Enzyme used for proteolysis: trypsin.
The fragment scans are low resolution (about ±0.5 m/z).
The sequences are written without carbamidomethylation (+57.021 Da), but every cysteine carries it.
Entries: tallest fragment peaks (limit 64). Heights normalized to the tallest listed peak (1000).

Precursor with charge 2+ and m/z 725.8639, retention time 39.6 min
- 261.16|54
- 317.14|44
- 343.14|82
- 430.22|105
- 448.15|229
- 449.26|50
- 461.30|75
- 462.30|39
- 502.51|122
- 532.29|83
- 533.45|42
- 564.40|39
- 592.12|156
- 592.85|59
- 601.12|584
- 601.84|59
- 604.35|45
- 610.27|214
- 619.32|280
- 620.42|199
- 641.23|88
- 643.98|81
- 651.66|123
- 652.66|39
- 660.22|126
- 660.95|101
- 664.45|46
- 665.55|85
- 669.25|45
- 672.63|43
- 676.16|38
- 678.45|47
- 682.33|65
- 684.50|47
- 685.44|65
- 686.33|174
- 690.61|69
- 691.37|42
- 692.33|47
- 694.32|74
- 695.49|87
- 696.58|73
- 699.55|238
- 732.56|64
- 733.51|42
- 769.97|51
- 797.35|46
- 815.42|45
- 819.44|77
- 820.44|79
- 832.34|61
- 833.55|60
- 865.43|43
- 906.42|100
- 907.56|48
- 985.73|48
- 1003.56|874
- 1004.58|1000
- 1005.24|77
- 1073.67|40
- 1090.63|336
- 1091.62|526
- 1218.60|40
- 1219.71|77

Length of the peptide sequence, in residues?
15 residues.

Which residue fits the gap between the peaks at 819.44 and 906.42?
Peak-to-peak difference 86.98; matches serine (S), residue mass 87.03.

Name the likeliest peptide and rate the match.
MTQSPSSLSASLGGK
Confidence: 99%

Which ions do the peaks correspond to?
m/z 261.16: y3
m/z 343.14: b3-H2O
m/z 430.22: b4-H2O
m/z 448.15: b4
m/z 449.26: b4 M+1
m/z 461.30: y5
m/z 502.51: y11++
m/z 532.29: y6
m/z 604.35: a6
m/z 610.27: y13++
m/z 619.32: y7
m/z 660.22: y14++
m/z 815.42: b8-NH3
m/z 819.44: y9
m/z 832.34: b8
m/z 906.42: y10
m/z 907.56: y10 M+1
m/z 1003.56: y11
m/z 1090.63: y12
m/z 1218.60: y13

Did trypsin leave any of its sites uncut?
Count: 0.

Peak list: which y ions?
y3, y5, y6, y7, y9, y10, y11, y12, y13 and y14.

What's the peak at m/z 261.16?
That peak, m/z 261.16, is y3: the last 3 residues (GGK), charge 1+.